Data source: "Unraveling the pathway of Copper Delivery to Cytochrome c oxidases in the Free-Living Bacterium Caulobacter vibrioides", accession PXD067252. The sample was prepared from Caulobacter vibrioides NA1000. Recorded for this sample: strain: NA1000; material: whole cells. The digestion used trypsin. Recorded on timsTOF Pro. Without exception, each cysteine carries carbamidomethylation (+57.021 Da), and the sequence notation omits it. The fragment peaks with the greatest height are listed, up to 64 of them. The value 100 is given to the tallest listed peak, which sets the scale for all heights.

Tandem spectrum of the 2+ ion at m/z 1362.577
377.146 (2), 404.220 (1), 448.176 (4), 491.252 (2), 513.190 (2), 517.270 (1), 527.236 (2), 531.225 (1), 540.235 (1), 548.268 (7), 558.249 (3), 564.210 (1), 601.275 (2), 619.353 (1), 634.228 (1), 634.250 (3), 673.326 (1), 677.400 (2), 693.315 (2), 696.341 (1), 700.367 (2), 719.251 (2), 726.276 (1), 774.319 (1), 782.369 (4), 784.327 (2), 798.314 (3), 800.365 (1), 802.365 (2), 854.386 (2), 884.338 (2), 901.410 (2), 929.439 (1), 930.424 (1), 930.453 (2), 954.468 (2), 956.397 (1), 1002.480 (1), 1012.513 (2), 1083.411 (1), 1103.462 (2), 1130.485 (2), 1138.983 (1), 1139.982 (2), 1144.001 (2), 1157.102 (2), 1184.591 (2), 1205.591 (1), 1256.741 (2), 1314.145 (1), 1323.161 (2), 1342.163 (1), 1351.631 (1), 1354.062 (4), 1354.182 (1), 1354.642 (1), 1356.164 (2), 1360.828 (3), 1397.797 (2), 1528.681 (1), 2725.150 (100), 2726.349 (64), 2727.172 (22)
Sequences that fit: {"GGDAFADYSAGASDFYEAFSFGSEQK": "90%"}
Formula: C122H162N28O44; Calculated mass: 2723.1300 Da; Explained intensity: 11%; Bond coverage: 9 of 25; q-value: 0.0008; Protein: TonB-dependent receptor (CCNA_00858, A0A0H3C6P3); Protein positions: 340-365; Taxon: Caulobacter vibrioides; Observed mass: 2723.139 Da; Order not fixed by the main ion series: G1-F5, Y8-S9, A10-A18, S20-F21, E24-K26
Identified fragments:
404.22: y3+
448.18: b5+
491.25: y4+
548.27: y5+
634.25: b7+
782.37: y7+
884.34: b9+
929.44: y8+
1103.46: y20++
1130.49: y21-NH3++
1138.98: y21++
1354.06: prec-NH3++